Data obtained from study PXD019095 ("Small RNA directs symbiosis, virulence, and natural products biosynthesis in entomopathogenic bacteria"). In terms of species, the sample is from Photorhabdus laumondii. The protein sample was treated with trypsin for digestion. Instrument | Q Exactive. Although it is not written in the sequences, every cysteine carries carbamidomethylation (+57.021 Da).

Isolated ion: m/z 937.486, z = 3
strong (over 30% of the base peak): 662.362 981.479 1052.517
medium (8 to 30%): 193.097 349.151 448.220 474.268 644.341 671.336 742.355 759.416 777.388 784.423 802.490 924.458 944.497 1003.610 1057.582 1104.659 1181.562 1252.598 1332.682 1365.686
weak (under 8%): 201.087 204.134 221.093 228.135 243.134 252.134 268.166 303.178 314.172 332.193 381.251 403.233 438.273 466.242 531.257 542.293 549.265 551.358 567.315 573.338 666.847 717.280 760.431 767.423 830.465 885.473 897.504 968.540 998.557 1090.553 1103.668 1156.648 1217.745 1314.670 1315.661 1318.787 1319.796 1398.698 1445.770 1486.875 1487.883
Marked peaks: {"y(3)": 303.178, "y(4)": 466.242, "y(7)": 777.388, "y(8)": 924.458, "y(9)": 981.479, "y(10)": 1052.517, "y(11)": 1181.562, "y(12)": 1252.598, "y(13)": 1365.686, "b(2)": 221.093, "b(3)": 349.151, "b(4)": 448.220, "b(5)": 549.265, "b(10)": 1090.553, "b(12)": 1332.682, "b(13)": 1445.770, "b(5)-H2O": 531.257, "b(6)-H2O": 644.341, "b(12)-H2O": 1314.670, "b(12)-NH3": 1315.661, "a(2)": 193.097, "AE internal": 201.087, "QV internal": 228.135, "LE internal": 243.134, "ALE internal": 314.172}
Peptide call: GYQVTITQQALEILAEAGFDPVYGAR
Estimated probability: 99%
Molecular formula: C127H196N32O40
Explained intensity: 50%
Precursor neutral mass: 2809.436 Da
Stretches of unproven order: G1-Y2, I6-A10, L11-E12, D20-V22, G24-R26